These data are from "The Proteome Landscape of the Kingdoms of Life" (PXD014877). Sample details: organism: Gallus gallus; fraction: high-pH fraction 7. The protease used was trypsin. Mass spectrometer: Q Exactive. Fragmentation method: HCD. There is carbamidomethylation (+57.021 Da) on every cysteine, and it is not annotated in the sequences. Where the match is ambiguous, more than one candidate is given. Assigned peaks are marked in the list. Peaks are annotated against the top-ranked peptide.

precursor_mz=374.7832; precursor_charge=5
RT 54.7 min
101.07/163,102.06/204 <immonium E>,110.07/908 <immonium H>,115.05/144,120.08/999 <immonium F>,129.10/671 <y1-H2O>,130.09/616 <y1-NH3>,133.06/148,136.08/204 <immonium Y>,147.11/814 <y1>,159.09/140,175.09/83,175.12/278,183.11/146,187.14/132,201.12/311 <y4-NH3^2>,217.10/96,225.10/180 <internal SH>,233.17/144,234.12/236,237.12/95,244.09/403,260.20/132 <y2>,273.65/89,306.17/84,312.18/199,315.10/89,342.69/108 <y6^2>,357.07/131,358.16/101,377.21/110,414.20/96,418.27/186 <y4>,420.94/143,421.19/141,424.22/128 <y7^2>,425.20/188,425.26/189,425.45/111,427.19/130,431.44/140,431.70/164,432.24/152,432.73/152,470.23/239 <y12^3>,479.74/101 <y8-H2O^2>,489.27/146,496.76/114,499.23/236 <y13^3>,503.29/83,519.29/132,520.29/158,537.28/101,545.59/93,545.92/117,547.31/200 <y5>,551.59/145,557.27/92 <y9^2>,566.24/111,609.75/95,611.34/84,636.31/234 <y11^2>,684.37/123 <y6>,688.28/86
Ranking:
1. LNFSHGTHEYHEGTIK, probability 99%
Modifications: none
Formula: C83H120N24O26
Explained intensity: 52%
Bonds covered: 10 of 15
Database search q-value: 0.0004
Order taken from the database: L1-F3, G6-T7, H8-E9, G13-T14